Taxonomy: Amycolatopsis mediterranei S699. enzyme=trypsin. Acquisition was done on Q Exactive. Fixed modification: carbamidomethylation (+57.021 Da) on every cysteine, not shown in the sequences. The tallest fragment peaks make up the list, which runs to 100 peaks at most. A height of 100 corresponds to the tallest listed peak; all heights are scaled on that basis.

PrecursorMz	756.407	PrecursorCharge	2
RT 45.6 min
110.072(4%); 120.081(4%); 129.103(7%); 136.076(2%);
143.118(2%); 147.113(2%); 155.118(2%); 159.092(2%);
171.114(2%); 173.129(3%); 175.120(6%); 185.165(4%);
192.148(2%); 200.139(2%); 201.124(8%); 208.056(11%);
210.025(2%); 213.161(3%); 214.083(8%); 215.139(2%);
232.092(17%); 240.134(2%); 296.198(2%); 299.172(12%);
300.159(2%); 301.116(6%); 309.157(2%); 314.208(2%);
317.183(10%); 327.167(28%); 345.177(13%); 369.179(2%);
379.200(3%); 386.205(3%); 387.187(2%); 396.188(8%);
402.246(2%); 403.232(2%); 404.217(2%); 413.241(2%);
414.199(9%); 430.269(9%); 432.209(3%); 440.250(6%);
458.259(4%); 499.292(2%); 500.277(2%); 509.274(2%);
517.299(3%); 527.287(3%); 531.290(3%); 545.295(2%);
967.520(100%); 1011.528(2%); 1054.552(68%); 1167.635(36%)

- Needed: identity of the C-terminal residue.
  R, that is, arginine.

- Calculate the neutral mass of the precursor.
  1510.799 Da = 2 × (m/z − 1.00728).

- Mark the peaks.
  internal-SI-CO at 173.129, y1 at 175.120, internal-SI at 201.124, b3-H2O at 214.083, b3 at 232.092, internal-SIL-H2O at 296.198, internal-SIL at 314.208, a4 at 317.183, b4-H2O at 327.167, b4 at 345.177, y3 at 402.246, a5 at 430.269, b5-H2O at 440.250, b5 at 458.259, a6 at 517.299, b6-H2O at 527.287, y4 at 531.290, b6 at 545.295, y8 at 967.520, y9 at 1054.552, y10 at 1167.635

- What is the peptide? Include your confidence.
  SGSILSPLPEELNR
Match confidence: very strong, 99%